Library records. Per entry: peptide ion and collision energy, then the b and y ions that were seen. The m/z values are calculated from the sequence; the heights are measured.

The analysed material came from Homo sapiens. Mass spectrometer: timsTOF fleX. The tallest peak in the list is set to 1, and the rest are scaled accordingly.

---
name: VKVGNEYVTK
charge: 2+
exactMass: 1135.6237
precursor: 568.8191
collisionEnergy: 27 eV
ions:
  228.171: 0.22  # b2+
  327.239: 0.32  # b3+
  384.261: 0.45  # b4+
  510.292: 0.38  # y4+
  627.346: 0.37  # b6+
  639.335: 0.27  # y5+
  753.378: 0.39  # y6+
  790.409: 0.38  # b7+
  810.399: 0.74  # y7+
  889.478: 0.57  # b8+
  909.468: 1.00  # y8+
  990.525: 0.34  # b9+
  1037.563: 0.35  # y9+

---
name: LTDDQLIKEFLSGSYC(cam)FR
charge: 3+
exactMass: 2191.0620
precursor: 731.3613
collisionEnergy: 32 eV
ions:
  445.193: 0.30  # b4+
  482.218: 0.84  # y3+
  573.251: 0.51  # b5+
  645.281: 0.31  # y4+
  658.858: 0.58  # b11++
  686.336: 0.09  # b6+
  730.885: 0.97  # b13++
  753.874: 0.97  # y12++
  774.401: 0.53  # b14++
  789.335: 0.70  # y6+
  810.416: 0.64  # y13++
  876.367: 0.50  # y7+
  931.959: 0.61  # y15++
  989.451: 0.24  # y8+
  989.472: 1.00  # y16++
  1039.996: 0.56  # y17++
  1056.557: 0.31  # b9+
  1136.519: 0.28  # y9+
  1203.626: 0.30  # b10+

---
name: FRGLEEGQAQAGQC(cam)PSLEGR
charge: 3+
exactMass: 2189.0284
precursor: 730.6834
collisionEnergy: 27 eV
ions:
  232.140: 0.48  # y2+
  304.177: 0.78  # b2+
  361.183: 0.82  # y3+
  459.227: 0.50  # b8++
  473.724: 0.81  # y8++
  494.746: 0.70  # b9++
  502.235: 0.54  # y9++
  537.753: 0.95  # y10++
  558.775: 0.19  # b10++
  561.299: 0.19  # y5+
  594.294: 0.94  # b11++
  601.783: 0.91  # y11++
  603.325: 0.44  # b5+
  622.805: 0.23  # b12++
  637.301: 0.70  # y12++
  658.352: 0.50  # y6+
  686.834: 0.50  # b13++
  729.841: 1.00  # y14++
  732.367: 0.57  # b6+
  766.849: 0.86  # b14++
  789.389: 0.61  # b7+
  818.383: 0.69  # y7+
  917.448: 0.23  # b8+
  946.441: 0.39  # y8+
  979.955: 0.21  # b18++
  988.485: 0.38  # b9+
  1003.463: 0.51  # y9+
  1008.466: 0.65  # b19++
  1074.500: 0.75  # y10+
  1116.543: 0.57  # b10+
  1187.580: 0.56  # b11+
  1202.558: 0.27  # y11+
  1532.691: 0.20  # b14+

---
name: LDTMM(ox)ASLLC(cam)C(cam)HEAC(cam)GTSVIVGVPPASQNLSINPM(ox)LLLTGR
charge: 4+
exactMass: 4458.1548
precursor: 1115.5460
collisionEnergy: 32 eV
ions:
  515.789: 0.73  # y9++
  615.847: 1.00  # y11++
  672.440: 0.32  # y6+
  916.528: 0.28  # y8+
  969.527: 0.11  # y18++
  984.393: 0.83  # b17++
  1030.571: 0.91  # y9+
  1133.985: 0.66  # b20++
  1153.649: 0.59  # y22++
  1183.520: 0.74  # b21++
  1230.688: 0.60  # y11+
  1261.564: 0.60  # b23++
  1394.136: 0.57  # b26++

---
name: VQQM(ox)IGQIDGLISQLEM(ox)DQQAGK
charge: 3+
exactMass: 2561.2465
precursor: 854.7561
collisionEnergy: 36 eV
ions:
  356.193: 0.37  # b3+
  503.228: 0.31  # b4+
  518.242: 0.60  # y9++
  531.289: 0.37  # y5+
  582.272: 0.78  # y10++
  616.312: 1.00  # b5+
  625.788: 0.37  # y11++
  646.315: 0.13  # y6+
  673.334: 0.33  # b6+
  682.330: 0.27  # y12++
  793.351: 0.50  # y7+
  801.392: 0.51  # b7+
  824.896: 0.12  # y15++
  914.476: 0.39  # b8+
  922.393: 0.33  # y8+
  973.978: 0.30  # y18++
  1029.503: 0.20  # b9+
  1030.520: 0.28  # y19++
  1035.478: 0.15  # y9+
  1086.525: 0.41  # b10+
  1104.038: 0.46  # y20++
  1163.536: 0.17  # y10+
  1168.067: 0.30  # y21++
  1199.609: 0.28  # b11+
  1250.568: 0.32  # y11+
  1312.693: 0.55  # b12+
  1648.785: 0.13  # y15+

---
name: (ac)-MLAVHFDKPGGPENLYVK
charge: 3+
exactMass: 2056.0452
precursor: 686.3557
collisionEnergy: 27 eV
ions:
  358.180: 0.59  # b3+
  457.248: 0.73  # b4+
  537.285: 1.00  # y10++
  541.279: 0.47  # b9++
  594.307: 0.57  # b5+
  658.846: 0.69  # y12++
  732.380: 0.97  # y13++
  800.910: 0.91  # y14++
  824.911: 0.68  # b15++
  850.444: 0.27  # y15++
  862.467: 0.79  # y7+
  919.488: 0.48  # y8+
  976.510: 0.55  # y9+
  984.497: 0.26  # b8+

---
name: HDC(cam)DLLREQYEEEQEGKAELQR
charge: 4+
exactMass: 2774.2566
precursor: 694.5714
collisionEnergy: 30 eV
ions:
  401.233: 0.69  # y7++
  416.262: 0.29  # y3+
  616.341: 0.73  # y5+
  730.317: 0.80  # b11++
  859.360: 0.92  # b13++
  933.429: 1.00  # y15++

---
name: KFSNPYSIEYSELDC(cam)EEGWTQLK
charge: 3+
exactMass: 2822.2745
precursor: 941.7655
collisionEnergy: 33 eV
ions:
  260.197: 1.00  # y2+
  489.303: 0.42  # y4+
  533.764: 0.86  # b9++
  675.382: 0.69  # y5+
  723.333: 0.38  # b12++
  732.404: 0.46  # y6+
  837.388: 0.54  # b14++
  861.446: 0.38  # y7+
  879.388: 0.45  # y14++
  990.489: 0.20  # y8+
  1046.446: 0.50  # b17++
  1074.957: 0.35  # b18++
  1150.520: 0.45  # y9+
  1167.997: 0.32  # b19++
  1265.547: 0.43  # y10+